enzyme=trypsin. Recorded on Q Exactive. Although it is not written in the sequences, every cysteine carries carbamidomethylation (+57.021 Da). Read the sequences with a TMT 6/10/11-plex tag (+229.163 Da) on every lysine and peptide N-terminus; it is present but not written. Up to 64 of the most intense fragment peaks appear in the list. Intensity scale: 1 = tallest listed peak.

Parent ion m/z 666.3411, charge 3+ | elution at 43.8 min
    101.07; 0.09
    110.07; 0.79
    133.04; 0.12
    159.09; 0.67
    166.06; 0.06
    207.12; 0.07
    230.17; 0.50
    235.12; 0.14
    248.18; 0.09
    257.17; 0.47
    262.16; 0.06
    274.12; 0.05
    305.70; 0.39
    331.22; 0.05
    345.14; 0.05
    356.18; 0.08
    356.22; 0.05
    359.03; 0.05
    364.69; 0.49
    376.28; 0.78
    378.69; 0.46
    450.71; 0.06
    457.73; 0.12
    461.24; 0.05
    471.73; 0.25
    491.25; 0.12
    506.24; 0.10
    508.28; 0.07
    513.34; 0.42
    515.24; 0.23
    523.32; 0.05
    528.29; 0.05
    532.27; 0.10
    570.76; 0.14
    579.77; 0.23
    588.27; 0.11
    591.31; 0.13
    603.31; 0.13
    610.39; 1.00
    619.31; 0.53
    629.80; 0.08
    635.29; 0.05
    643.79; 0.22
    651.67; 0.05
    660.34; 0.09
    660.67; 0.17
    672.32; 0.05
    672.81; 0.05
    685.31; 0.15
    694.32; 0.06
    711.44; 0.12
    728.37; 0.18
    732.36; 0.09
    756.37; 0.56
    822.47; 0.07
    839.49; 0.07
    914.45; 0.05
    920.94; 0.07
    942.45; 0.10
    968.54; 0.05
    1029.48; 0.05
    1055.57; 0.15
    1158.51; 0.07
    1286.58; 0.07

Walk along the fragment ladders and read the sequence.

The precursor at m/z 666.3411, charge 3+, has a neutral mass of 1996.001 Da.

y series read C-terminus first; origin at water plus a proton (19.018):
y1 376.28: +357.26 = K(+229.16)
y2 513.34: +137.06 = H
y3 610.39: +97.05 = P
y4 711.44: +101.05 = T
y5 839.49: +128.05 = Q
y6 968.54: +129.05 = E
y7 1055.57: +87.03 = S
Subtracting the last y ion from MH+: 941.44 = a stretch of undetermined residues

Stepping through the b ions from the N-terminus, beginning from a proton (1.007):
b1 331.22: +330.21 = T with the terminal +229.16
b2 491.25: +160.03 = C(+57.02)
b3 619.31: +128.06 = Q
b4 756.37: +137.06 = H
b5 942.45: +186.08 = W
b6 1029.48: +87.03 = S
b7 1158.51: +129.03 = E
b8 1286.58: +128.07 = Q

Calculated mass 1995.999 Da; matched peptide TCQHWSEQTPHK.

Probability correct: 0.99
Marked peaks: {"y1": 376.28, "y2": 513.34, "y2²⁺": 257.17, "y3": 610.39, "y3²⁺": 305.70, "y4": 711.44, "y4²⁺": 356.22, "y5": 839.49, "y6": 968.54, "y7": 1055.57, "y7²⁺": 528.29, "b1": 331.22, "b2": 491.25, "b3": 619.31, "b4": 756.37, "b4²⁺": 378.69, "b5": 942.45, "b5²⁺": 471.73, "b6": 1029.48, "b6²⁺": 515.24, "b7": 1158.51, "b7²⁺": 579.77, "b8": 1286.58, "b8²⁺": 643.79, "b9²⁺": 694.32, "y5-NH3": 822.47, "b6-H2O²⁺": 506.24, "b7-H2O²⁺": 570.76, "b9-H2O²⁺": 685.31, "a3": 591.31, "a4": 728.37, "a5": 914.45, "prec-H2O³⁺": 660.34, "prec-NH3³⁺": 660.67, "int(PH-CO)": 207.12, "int(PH)": 235.12, "int(WS)": 274.12, "int(SEQ)": 345.14, "imm(Q)": 101.07, "imm(H)": 110.07, "imm(C(cam))": 133.04, "imm(W)": 159.09, "tag ion": 230.17}